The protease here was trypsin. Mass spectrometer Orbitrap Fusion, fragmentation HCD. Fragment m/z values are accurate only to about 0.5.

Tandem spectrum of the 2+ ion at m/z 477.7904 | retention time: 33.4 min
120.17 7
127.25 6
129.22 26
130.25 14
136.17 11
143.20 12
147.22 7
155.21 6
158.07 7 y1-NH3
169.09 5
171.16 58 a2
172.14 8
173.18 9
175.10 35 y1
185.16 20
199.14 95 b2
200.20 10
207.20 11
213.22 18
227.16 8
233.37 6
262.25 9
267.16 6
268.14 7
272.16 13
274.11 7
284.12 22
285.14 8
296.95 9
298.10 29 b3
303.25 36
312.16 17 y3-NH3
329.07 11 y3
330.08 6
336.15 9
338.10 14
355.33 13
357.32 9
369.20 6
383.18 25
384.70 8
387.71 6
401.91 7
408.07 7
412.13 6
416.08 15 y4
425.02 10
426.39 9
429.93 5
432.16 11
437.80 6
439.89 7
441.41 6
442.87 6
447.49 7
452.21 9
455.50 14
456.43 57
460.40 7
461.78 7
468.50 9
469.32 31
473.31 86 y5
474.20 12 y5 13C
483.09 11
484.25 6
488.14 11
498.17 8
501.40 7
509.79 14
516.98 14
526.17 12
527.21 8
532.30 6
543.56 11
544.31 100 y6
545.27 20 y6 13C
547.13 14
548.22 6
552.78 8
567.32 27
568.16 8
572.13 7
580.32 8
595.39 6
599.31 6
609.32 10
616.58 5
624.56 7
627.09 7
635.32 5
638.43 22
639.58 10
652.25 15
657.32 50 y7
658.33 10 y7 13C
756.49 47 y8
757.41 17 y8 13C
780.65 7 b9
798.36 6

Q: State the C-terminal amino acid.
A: Arginine (R)

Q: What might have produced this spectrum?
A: VVVLAGSPGR
ID confidence: 0.99

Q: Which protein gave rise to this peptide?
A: ABC transporter ATP-binding protein (KEC54_25250, A0AAX3WDM7), residues 206 to 215 (shared; other genes: 2).

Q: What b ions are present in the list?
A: b2, b3 and b9.

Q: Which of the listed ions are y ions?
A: y1, y3, y4, y5, y6, y7 and y8.

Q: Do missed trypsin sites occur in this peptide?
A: It has none.